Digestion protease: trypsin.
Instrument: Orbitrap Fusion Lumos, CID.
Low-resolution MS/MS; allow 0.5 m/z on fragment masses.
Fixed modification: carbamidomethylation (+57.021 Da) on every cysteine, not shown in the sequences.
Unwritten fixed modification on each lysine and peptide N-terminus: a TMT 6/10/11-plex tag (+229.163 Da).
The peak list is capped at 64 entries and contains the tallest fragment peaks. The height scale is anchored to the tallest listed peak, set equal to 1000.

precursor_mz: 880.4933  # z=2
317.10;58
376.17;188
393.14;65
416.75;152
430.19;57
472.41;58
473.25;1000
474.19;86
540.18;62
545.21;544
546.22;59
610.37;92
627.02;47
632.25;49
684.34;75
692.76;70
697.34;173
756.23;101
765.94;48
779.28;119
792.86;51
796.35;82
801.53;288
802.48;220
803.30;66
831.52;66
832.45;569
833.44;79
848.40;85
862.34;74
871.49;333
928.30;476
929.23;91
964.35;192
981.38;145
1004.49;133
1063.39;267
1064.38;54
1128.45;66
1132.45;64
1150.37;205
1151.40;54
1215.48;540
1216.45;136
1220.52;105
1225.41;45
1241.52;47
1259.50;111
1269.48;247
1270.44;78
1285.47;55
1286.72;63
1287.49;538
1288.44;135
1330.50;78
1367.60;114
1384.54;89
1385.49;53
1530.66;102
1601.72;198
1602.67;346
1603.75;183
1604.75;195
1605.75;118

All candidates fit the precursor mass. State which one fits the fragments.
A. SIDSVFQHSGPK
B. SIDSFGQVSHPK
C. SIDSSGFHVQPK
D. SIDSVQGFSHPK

SIDSFGQVSHPK, choice B. b and y ions matched in the spectrum: 12 for A, 20 for B, 12 for C and 16 for D.

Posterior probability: 0.99
Ion assignments:
y1+ 376.17
y2+ 473.25
y3+ 610.37
y4+ 697.34
y5+ 796.35
y7+ 981.38
y8+ 1128.45
y9+ 1215.48
y10+ 1330.50
b1+ 317.10
b2+ 430.19
b3+ 545.21
b4+ 632.25
b5+ 779.28
b7+ 964.35
b8+ 1063.39
b9+ 1150.37
b10+ 1287.49
b11+ 1384.54
b11++ 692.76
b9-H2O+ 1132.45
b10-H2O+ 1269.48
b11-NH3+ 1367.60
a10+ 1259.50
precursor-H2O++ 871.49
y2+ 13C 474.19
b3+ 13C 546.22
b8+ 13C 1064.38
b9+ 13C 1151.40
y9+ 13C 1216.45
b10+ 13C 1288.44
b11+ 13C 1385.49